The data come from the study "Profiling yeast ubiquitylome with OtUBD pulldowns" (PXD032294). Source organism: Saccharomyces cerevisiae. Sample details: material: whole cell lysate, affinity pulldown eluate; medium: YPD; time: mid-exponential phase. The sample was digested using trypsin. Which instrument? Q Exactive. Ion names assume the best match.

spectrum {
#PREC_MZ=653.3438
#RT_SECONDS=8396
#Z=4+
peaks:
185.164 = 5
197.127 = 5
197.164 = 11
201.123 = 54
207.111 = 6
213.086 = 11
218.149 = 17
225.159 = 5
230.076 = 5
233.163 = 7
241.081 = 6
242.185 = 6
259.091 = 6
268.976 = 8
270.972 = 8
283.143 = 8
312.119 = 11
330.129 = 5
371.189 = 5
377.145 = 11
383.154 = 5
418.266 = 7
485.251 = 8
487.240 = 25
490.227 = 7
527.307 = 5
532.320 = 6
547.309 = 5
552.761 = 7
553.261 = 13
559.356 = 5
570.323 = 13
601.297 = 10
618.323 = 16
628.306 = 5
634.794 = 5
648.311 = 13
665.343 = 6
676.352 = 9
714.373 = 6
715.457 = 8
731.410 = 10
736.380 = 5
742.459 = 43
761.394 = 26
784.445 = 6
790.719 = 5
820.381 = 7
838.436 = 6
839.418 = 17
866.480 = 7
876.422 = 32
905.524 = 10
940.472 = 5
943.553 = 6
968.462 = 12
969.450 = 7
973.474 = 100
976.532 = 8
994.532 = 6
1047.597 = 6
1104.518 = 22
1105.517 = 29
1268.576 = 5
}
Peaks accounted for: {"218.149": "y2 +AK", "418.266": "y4 +SI", "547.309": "y5 +E", "676.352": "y6 +E", "839.418": "y7 +Y", "968.462": "y8 +E", "1105.517": "y9 +H", "553.261": "y9++", "1268.576": "y10 +Y", "634.794": "y10++", "876.422": "y14++", "940.472": "y15++ +K", "242.185": "b2 +KI", "618.323": "b5 +FND", "731.410": "b6 +L", "201.123": "y2-NH3", "225.159": "b2-NH3", "601.297": "b5-NH3", "714.373": "b6-NH3", "371.189": "int(IEQ)", "377.145": "int(FND)", "490.227": "int(IFND)"}
First choice: KIFNDLKIEQLYHEYEESIAK (0.99)
Calculated mass: 2609.3377 Da
Matched intensity: 37%
Backbone bonds with an ion: 12 of 20
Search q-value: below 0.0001
Protein match: Farnesyl pyrophosphate synthase (ERG20, P08524)
Residues: 300-320
Protein's organism: Saccharomyces cerevisiae
Precursor neutral mass: 2609.346 Da
Order not fixed by the main ion series: K1-I2, F3-D5, I8-L11, S18-I19, A20-K21